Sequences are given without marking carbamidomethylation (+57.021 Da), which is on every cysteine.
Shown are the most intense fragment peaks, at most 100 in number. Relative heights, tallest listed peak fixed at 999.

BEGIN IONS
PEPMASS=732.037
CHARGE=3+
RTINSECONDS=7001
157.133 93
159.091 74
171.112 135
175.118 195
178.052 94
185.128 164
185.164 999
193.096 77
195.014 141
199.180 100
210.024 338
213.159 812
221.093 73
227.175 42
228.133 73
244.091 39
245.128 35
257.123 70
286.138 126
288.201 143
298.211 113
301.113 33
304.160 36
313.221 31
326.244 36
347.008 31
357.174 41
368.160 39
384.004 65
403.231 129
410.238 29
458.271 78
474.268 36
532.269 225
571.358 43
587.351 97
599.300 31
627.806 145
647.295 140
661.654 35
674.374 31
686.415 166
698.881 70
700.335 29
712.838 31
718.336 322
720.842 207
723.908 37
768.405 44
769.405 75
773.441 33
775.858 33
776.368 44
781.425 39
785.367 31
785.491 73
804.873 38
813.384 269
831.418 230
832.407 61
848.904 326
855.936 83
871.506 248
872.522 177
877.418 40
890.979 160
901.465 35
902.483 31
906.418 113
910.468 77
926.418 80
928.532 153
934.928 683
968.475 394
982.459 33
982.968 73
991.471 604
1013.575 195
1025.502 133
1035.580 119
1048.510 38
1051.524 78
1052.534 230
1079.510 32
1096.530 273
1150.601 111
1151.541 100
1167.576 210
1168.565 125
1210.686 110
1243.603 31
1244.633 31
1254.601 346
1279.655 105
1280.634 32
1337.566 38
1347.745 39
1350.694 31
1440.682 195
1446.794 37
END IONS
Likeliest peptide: VLLGDAGQWSAQHLADEVER
Reliability: 99%
Theoretical neutral mass: 2193.0814 Da | Backbone bonds with an ion: 17 of 19
Annotation:
a2 185.16
b2 213.16
y17^2+ 934.93
y18^2+ 991.47
y8 968.48
y11 1254.60
y15^2+ 848.90
y6 718.34
y9 1096.53
y14^2+ 813.38
y7 831.42
y4 532.27
y10 1167.58
y12^2+ 720.84
y1 175.12
y12 1440.68
int. LA 185.13
y11^2+ 627.81
y5 647.30
int. LG 171.11
y3 403.23
int. LGD 286.14
y16^2+ 906.42
int. LL-28 199.18
int. LA-28 157.13
y17-17^2+ 926.42
imm W 159.09
y18-18^2+ iso1 982.97
int. AGQ 257.12
y13-17^2+ 776.37
int. LL 227.18
int. LGDA 357.17
int. GDA 244.09
y14-17^2+ 804.87
y2 304.16
b3 326.24
int. GDAG 301.11
y18-18^2+ 982.46
y9-17 1079.51

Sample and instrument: Taxonomy: Pseudomonas aeruginosa PAO1. Sample details: strain: PAO1; material: cell lysate; medium: iron-starvation medium. The peptides result from digestion with trypsin. Instrument: Q Exactive.